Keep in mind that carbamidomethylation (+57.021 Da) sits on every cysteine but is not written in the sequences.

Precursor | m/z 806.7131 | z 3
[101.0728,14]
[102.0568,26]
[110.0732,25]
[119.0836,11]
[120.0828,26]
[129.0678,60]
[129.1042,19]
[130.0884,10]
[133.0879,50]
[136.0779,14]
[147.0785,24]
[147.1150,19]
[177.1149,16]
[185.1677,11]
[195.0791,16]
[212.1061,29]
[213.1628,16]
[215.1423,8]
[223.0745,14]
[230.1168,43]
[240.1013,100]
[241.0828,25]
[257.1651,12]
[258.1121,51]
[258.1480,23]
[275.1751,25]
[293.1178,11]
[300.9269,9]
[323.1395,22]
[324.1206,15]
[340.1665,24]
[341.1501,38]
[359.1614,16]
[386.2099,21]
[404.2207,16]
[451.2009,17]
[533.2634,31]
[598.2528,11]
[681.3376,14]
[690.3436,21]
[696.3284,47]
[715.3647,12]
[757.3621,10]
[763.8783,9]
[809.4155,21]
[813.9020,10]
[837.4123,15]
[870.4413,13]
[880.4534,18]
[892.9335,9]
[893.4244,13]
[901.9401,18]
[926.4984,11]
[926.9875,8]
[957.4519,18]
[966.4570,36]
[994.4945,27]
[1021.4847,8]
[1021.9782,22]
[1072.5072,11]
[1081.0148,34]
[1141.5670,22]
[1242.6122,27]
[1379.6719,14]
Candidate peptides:
1) EQTQEEFFHTFNALYEEQK (high, 99%)
Modifications: none
Molecular formula: C109H152N26O37
Calculated monoisotopic mass: 2417.0812 Da
Mass error: +15.0 ppm
Explained intensity: 71%
Bonds covered: 17 of 18
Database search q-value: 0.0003
Protein: Chromosomal replication initiator protein DnaA (dnaA, A0A1D2KLJ2)
Location: 223-241
Taxon: Brochothrix thermosphacta
Measured neutral mass: 2417.117 Da
Stretches of unproven order: E1-Q2
Annotated peaks:
| m/z | ion |
|---|---|
| 240.10 | b(2)-H2O |
| 258.11 | b(2) |
| 696.33 | y(5) |
| 230.12 | a(2) |
| 341.15 | b(3)-H2O |
| 966.46 | y(15) 2+ |
| 1081.01 | y(17) 2+ |
| 533.26 | y(4) |
| 1242.61 | y(10) |
| 994.49 | y(8) |
| 102.06 | a(1) |
| 120.08 | Imm-F |
| 241.08 | b(2)-NH3 |
| 275.18 | y(2) |
| 110.07 | Imm-H |
| 258.15 | y(2)-NH3 |
| 1021.98 | y(16)-NH3 2+ |
| 1141.57 | y(9) |
| 386.21 | y(3)-H2O |
| 690.34 | y(11) 2+ |
| 809.42 | y(6) |
| 129.10 | y(1)-H2O |
| 147.12 | y(1) |
| 901.94 | y(14) 2+ |
| 880.45 | y(7) |
| 957.45 | y(15)-H2O 2+ |
| 404.22 | y(3) |
| 359.16 | b(3) |
| 837.41 | y(13) 2+ |
| 136.08 | Imm-Y |
| 101.07 | Imm-Q |
| 681.34 | y(11)-H2O 2+ |
| 1379.67 | y(11) |
| 893.42 | y(14)-NH3 2+ |
| 257.17 | y(2)-H2O |
| 293.12 | int. YE |
| 598.25 | b(5)-H2O |
| 1072.51 | y(17)-NH3 2+ |
| 130.09 | y(1)-NH3 |
| 763.88 | y(12) 2+ |
| 892.93 | y(14)-H2O 2+ |
| 1021.48 | y(16)-H2O 2+ |

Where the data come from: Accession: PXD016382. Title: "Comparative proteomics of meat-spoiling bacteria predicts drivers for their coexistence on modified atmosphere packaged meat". Enzyme used for proteolysis: trypsin. Acquisition: HCD on Q Exactive HF-X.